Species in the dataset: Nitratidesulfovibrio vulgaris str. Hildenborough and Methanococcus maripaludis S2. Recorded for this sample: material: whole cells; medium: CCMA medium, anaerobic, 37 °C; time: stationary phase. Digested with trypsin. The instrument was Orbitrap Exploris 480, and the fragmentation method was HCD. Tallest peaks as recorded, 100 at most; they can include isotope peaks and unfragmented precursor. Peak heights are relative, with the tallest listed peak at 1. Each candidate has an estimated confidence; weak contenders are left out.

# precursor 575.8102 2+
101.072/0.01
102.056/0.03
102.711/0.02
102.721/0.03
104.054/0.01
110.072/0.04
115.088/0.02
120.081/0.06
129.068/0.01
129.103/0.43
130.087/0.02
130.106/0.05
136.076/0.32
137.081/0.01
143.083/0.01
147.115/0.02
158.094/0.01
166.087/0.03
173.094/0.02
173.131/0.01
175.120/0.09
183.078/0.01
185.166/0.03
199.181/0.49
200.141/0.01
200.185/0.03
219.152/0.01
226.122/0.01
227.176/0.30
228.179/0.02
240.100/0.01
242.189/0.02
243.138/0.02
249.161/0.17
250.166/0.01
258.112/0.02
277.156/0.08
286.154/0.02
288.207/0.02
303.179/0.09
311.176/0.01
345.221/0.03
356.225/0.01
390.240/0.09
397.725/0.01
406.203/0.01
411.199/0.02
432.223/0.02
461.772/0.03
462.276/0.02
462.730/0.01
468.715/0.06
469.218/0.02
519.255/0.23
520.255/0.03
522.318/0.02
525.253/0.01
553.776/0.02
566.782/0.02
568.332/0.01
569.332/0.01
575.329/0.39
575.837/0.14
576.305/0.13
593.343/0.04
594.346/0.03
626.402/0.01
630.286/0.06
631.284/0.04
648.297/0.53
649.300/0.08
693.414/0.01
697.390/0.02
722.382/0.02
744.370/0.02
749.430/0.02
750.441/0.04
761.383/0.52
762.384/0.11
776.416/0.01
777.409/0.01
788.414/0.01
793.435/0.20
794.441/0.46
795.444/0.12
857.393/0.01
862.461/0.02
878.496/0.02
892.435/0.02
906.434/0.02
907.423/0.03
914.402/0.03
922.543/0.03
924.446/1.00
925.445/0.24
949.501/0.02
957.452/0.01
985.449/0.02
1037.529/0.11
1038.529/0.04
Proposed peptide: LLYLESEQR, probability 99%
Mods: none
Matched intensity: 61%
Bond coverage: 8 of 8
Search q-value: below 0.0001
Protein match: Type III pantothenate kinase (coaX, Q72F93)
Location: 254-262
Taxon: Nitratidesulfovibrio vulgaris
Observed mass: 1149.606 Da
Residues whose order the peaks leave open: none
Peak assignments:
- y1, 175.120
- y2, 303.179
- y3, 432.223
- y4, 519.255
- y5, 648.297
- y6, 761.383
- y7, 924.446
- y7++, 462.730
- y8, 1037.529
- b2, 227.176
- b3, 390.240
- y1-NH3, 158.094
- y2-NH3, 286.154
- y5-H2O, 630.286
- y7-H2O, 906.434
- y7-NH3, 907.423
- a2, 199.181
- int. EQ-H2O, 240.100
- int. LY-CO, 249.161
- int. EQ, 258.112
- int. LY, 277.156
- immonium Q, 101.072
- immonium E, 102.056
- immonium Y, 136.076
- immonium Y isotope, 137.081
- a2 isotope, 200.185
- b2 isotope, 228.179
- int. LY-CO isotope, 250.166
- y4 isotope, 520.255
- y5-H2O isotope, 631.284
- y5 isotope, 649.300
- y6 isotope, 762.384
- y7 isotope, 925.445
- y8 isotope, 1038.529